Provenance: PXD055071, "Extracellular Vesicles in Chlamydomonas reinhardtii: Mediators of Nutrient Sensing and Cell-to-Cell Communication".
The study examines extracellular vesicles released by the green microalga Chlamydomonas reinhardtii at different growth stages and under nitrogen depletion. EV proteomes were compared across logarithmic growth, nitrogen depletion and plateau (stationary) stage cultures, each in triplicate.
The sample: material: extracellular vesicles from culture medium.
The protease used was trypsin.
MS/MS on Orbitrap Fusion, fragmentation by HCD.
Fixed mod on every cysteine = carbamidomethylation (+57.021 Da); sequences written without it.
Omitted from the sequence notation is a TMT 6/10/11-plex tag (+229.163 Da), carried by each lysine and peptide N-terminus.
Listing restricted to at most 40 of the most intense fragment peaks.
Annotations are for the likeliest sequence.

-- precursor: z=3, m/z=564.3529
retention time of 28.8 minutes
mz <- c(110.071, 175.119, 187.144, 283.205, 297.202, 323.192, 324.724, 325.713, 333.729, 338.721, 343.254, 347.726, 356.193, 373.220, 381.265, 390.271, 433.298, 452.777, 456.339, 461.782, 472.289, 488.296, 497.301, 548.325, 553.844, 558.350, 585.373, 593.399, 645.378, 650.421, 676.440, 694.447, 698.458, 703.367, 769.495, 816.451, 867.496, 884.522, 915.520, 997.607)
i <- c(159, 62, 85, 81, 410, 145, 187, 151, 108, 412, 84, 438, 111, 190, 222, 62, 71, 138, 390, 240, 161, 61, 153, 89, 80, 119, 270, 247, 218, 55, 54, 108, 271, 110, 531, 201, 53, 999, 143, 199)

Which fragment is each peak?
- y1 +R, 175.12
- y3 +PT, 373.22
- y4 +V, 472.29
- y5 +L, 585.37
- y6 +L, 698.46
- y7 +A, 769.50
- y8 +N[Deamidated], 884.52
- y9 +I, 997.61
- b1 +I, 343.25
- b2 +L, 456.34
- b3 +H, 593.40
- b3 2+, 297.20
- b4 +T, 694.45
- b4 2+, 347.73
- b6 2+ +IN[Deamidated], 461.78
- b7 2+ +A, 497.30
- b8 2+ +L, 553.84
- y3-NH3, 356.19
- y8-NH3, 867.50
- b4-H2O, 676.44
- b4-H2O 2+, 338.72
- b6-H2O 2+, 452.78
- b7-H2O 2+, 488.30
- parent-H2O 3+, 558.35
- H immonium, 110.07

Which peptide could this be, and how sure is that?
ILHTIN[Deamidated]ALLVPTR (prob. 0.99)

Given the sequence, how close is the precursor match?
Computed m/z 564.3521, giving +1.4 ppm error.

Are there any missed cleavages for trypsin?
The peptide contains none.

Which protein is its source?
FAS1 domain-containing protein (CHLRE_09g393450v5, A0A2K3DDB9), residues 199 to 211.

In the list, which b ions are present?
b1, b2, b3, b4, b6, b7 and b8.